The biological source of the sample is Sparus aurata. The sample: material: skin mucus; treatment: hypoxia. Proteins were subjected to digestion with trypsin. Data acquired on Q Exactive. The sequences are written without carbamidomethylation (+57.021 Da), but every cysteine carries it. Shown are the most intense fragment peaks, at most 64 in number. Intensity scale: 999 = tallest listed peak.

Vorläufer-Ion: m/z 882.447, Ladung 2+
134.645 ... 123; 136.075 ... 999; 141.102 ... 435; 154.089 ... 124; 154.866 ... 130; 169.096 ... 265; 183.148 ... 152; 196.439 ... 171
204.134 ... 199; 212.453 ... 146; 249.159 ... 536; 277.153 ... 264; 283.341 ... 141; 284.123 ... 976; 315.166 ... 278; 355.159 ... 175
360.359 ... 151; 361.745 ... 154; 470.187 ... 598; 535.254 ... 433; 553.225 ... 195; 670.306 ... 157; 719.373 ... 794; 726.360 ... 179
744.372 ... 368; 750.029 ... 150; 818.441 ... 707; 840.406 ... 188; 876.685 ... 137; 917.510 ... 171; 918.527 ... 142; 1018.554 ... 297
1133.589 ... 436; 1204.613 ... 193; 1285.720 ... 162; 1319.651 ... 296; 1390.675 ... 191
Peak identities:
  204.134 y_2
  535.254 y_5
  719.373 y_7
  818.441 y_8
  917.510 y_9
  1018.554 y_10
  1133.589 y_11
  1204.613 y_12
  1319.651 y_13
  1390.675 y_14
  744.372 y_15++
  277.153 b_2
  315.166 y_3-H2O
  249.159 a_2
  141.102 internal PA-CO
  169.096 internal PA
  284.123 internal PAD
  355.159 internal PADA
  470.187 internal PADAD
  136.075 Imm-Y
Proposed peptide: LYPADADTVVAIMAEGK
Confidence: high, 99%
PTMs: none | Chemical formula: C78H126N18O26S | Calculated monoisotopic mass: 1762.8811 Da | Intensity explained: 77% | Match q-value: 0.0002 | Protein: Malignant T-cell-amplified sequence (MCTS2, A0A671WDS0) | Protein positions: 123-139 | Species: Sparus aurata | Observed mass: 1762.879 Da